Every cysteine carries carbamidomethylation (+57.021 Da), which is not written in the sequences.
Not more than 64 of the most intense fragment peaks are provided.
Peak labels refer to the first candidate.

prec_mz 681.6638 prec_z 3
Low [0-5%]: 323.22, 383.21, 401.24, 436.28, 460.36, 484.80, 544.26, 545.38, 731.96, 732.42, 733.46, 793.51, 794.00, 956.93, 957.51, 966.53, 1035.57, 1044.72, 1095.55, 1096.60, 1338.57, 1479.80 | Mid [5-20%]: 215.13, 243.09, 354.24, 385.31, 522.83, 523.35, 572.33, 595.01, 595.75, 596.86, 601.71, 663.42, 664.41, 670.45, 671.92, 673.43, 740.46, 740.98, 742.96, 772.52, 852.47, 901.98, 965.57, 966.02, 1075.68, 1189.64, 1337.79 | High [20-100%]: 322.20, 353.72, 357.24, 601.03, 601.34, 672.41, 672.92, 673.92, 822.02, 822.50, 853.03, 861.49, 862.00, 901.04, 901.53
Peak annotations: y2 +FR 322.20, y11^2+ 742.96, y12^2+ +T 793.51, y13^2+ +G 822.02, y14^3+ +A 572.33, y15^2+ +S 901.04, y15^3+ 601.34, y16^2+ +E 965.57, b2 +IE 243.09, b10 1075.68, b12 +FD 1337.79, b15^2+ +LRD 861.49, b4-18 383.21, b15-18^2+ 852.47
What it could be:
* IESAGTQNHHFDLRDFR [99%]
Theoretical neutral mass: 2041.9718 Da; Precursor error: -1.1 ppm; Cleavages seen: 9 of 16; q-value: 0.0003; Protein match: Sugar kinase (BAE27_08375, A0A1E7YYU3); Protein positions: 285-301; Taxon: Acidithiobacillus caldus; Observed mass: 2041.970 Da; Residues the ladder does not order: Q7-H10, F11-D12, L13-D15, F16-R17

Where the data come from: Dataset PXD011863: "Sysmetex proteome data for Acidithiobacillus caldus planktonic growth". The sample is from Acidithiobacillus caldus. Conditions of this sample: material: planktonic cells. The proteins underwent trypsin digestion. Instrument | LTQ Orbitrap Elite. MS2 resolution: low (0.5 m/z tolerance).